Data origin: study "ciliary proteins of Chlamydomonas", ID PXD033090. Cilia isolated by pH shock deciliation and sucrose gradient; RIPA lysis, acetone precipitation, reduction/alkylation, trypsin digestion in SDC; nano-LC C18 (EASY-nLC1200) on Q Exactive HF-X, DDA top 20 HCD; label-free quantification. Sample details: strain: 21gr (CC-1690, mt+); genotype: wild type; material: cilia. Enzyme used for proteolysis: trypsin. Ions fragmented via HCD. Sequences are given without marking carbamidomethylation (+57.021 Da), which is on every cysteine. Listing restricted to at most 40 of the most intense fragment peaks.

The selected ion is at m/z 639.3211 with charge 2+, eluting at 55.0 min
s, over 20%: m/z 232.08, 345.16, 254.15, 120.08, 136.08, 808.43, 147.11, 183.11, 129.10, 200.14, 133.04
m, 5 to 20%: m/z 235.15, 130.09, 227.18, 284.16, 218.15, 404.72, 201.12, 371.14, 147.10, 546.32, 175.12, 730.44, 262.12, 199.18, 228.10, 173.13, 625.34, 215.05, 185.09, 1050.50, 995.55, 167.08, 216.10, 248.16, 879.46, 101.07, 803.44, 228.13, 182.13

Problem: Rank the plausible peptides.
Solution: QVCCALSQIAK
Reliability: near certain
Not ruled out: none found

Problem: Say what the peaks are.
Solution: 147.11 [y1], 218.15 [y2], 546.32 [y5], 730.44 [y7], 1050.50 [y9], 228.13 [b2], 129.10 [y1-H2O], 130.09 [y1-NH3], 201.12 [y2-NH3], 371.14 [b3-NH3], 101.07 [a1], 200.14 [a2], 345.16 [internal-CAL], 133.04 [imm(C(cam))]